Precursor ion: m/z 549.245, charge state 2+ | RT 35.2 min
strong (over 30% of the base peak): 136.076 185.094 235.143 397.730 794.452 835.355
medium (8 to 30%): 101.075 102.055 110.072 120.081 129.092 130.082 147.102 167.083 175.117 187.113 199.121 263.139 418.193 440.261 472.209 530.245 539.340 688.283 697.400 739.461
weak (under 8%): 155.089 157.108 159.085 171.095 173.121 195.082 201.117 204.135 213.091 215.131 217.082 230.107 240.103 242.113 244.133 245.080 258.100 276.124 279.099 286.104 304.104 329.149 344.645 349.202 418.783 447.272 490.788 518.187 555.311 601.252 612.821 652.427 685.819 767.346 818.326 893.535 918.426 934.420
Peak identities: y1 175.117, y3 472.209, y4 601.252, y5 688.283, y5++ 344.645, y6 835.355, y7 934.420, b2 263.139, y1-H2O 157.108, y6-NH3 818.326, a2 235.143, imm(E) 102.055, imm(H) 110.072, imm(F) 120.081, imm(Y) 136.076
Proposed sequence: YVFSEHC[Carbamidomethyl]R
Confidence in the match: very high, 99%
Competing matches: none in contention
Mods: carbamidomethylation on C7; Formula: C48H68N14O14S; Calculated mass: 1096.4760 Da; Bond coverage: 6 of 7; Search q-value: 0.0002; Observed mass: 1096.475 Da; Peptide ends: one end was not made by the enzyme; Order not shown by the fragments: H6-C7

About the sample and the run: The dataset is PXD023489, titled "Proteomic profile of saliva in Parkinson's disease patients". The biological source of the sample is Homo sapiens. Digestion: trypsin. The measurements were made on Q Exactive.